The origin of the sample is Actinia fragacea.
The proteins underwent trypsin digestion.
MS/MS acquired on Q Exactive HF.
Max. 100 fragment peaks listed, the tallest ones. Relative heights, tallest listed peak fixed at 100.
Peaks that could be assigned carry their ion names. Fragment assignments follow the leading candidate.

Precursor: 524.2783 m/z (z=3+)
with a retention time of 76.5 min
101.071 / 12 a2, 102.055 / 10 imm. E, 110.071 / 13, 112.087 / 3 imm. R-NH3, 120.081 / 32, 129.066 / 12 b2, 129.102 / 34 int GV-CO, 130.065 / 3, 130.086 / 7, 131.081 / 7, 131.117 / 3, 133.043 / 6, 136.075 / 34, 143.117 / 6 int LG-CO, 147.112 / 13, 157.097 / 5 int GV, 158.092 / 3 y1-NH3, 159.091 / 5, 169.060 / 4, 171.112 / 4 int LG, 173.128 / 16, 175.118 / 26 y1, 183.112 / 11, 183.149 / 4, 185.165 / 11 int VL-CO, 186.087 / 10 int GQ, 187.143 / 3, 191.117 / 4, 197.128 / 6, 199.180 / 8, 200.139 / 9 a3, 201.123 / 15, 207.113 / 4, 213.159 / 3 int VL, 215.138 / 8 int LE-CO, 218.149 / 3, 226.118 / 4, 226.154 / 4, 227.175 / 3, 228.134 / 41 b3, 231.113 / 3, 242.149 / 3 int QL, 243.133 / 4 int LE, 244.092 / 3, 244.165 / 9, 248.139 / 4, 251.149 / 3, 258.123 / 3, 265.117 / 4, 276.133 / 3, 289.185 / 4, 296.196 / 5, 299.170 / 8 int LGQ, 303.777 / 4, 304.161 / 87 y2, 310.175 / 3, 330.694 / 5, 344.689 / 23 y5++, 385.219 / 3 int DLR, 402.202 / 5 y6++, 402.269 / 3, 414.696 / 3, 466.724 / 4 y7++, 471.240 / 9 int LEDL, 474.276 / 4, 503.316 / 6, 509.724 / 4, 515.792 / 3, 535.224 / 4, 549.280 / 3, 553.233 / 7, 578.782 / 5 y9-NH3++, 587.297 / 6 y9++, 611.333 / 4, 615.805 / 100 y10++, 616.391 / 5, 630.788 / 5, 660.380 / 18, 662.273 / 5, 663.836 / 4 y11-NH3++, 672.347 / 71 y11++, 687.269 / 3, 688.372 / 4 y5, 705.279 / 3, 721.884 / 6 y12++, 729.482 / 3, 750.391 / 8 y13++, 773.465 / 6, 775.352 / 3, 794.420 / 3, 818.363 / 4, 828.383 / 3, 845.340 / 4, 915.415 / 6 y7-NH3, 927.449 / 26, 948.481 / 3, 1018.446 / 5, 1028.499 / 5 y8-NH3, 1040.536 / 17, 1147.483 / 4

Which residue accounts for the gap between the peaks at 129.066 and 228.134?
The difference is 99.068, which corresponds to valine (V), residue mass 99.068.

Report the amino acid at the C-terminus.
Arginine, written R.

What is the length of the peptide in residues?
It contains 14 residues.

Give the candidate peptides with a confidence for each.
AGVLGQLEDLRDER
Confidence: high, 99%

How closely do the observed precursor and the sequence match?
Theoretical m/z 524.2776; mass error +1.3 ppm.

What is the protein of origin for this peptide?
Myosin heavy chain, striated muscle-like isoform X1 (LOC116299520, A0A6P8IE54, Actinia tenebrosa), residues 757 to 770.

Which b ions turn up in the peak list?
b2 and b3.

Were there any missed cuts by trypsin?
Cleavage did not occur after R11; the total is 1.